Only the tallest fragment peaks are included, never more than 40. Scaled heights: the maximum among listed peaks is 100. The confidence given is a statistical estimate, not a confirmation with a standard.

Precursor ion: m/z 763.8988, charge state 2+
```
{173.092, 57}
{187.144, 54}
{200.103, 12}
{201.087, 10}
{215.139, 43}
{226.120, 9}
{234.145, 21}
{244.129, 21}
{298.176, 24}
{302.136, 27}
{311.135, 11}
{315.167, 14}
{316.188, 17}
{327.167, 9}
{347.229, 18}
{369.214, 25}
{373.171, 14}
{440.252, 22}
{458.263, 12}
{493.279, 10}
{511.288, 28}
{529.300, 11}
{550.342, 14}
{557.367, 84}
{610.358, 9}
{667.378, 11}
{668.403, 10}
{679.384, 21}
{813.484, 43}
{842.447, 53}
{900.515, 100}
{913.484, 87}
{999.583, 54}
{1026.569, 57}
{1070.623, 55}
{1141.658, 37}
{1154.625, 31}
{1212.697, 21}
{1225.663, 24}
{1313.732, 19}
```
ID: TAEAQLAYELQGAR[+6.0201], 0.99
Mods: a heavy SILAC label on R14
Intensity explained: 32%
Bond coverage: 8 of 13
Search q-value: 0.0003
Source protein: Flotillin-2 (FLOT2, Q14254)
Species: Homo sapiens
Neutral mass: 1525.783 Da
Order not shown by the fragments: T1-A2, L10-R14
Identified fragments:
```
{173.092, 57} b2+
{187.144, 54} unknown
{200.103, 12} unknown
{201.087, 10} unknown
{215.139, 43} unknown
{226.120, 9} unknown
{234.145, 21} unknown
{244.129, 21} unknown
{298.176, 24} unknown
{302.136, 27} b3+
{311.135, 11} unknown
{315.167, 14} unknown
{316.188, 17} unknown
{327.167, 9} unknown
{347.229, 18} unknown
{369.214, 25} unknown
{373.171, 14} b4+
{440.252, 22} unknown
{458.263, 12} unknown
{493.279, 10} unknown
{511.288, 28} unknown
{529.300, 11} unknown
{550.342, 14} y5+
{557.367, 84} unknown
{610.358, 9} unknown
{667.378, 11} unknown
{668.403, 10} unknown
{679.384, 21} y6+
{813.484, 43} unknown
{842.447, 53} y7+
{900.515, 100} unknown
{913.484, 87} y8+
{999.583, 54} unknown
{1026.569, 57} y9+
{1070.623, 55} unknown
{1141.658, 37} unknown
{1154.625, 31} y10+
{1212.697, 21} unknown
{1225.663, 24} y11+
{1313.732, 19} unknown
```

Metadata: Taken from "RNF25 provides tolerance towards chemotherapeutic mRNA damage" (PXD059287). Sample source (organism): Homo sapiens. The enzyme used for digestion was trypsin. The spectra come from Q Exactive Plus, and fragmentation was by HCD.